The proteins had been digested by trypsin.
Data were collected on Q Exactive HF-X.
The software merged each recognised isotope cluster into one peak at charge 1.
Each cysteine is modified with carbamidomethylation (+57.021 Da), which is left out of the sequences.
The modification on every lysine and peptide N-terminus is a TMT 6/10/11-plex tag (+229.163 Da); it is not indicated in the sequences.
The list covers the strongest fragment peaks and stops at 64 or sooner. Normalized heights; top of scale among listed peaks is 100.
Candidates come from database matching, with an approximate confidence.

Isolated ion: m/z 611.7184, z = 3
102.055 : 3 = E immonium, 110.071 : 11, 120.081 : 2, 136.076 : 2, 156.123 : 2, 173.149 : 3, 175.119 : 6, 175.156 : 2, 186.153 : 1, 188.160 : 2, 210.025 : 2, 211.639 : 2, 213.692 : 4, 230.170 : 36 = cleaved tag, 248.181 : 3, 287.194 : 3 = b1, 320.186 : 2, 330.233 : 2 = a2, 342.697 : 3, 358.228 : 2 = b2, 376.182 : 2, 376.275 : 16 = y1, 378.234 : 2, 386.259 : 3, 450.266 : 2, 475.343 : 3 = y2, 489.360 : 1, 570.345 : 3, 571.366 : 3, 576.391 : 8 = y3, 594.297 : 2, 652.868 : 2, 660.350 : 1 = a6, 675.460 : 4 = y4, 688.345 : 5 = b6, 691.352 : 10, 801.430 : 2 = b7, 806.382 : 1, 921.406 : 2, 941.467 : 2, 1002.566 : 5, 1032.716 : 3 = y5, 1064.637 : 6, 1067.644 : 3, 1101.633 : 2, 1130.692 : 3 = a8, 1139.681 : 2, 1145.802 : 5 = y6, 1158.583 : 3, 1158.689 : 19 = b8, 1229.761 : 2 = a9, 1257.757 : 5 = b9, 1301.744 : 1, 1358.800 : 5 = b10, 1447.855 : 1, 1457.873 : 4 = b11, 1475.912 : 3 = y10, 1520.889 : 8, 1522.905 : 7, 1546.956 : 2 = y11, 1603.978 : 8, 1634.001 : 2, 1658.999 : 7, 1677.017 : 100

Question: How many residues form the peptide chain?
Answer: 12 residues in total.

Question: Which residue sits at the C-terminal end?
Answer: Lysine [K].

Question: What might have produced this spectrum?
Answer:
1. GAGSGELKVTVK, probability 99%

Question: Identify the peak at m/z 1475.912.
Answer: That peak, m/z 1475.912, is y10: the last 10 residues (GSGELKVTVK), charge 1+.

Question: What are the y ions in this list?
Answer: y1, y2, y3, y4, y5, y6, y10 and y11.

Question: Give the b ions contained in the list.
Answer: b1, b2, b6, b7, b8, b9, b10 and b11.

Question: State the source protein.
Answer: Filamin-A (FLNA, P21333), residues 509 to 520; it is shared, with other genes numbering 1.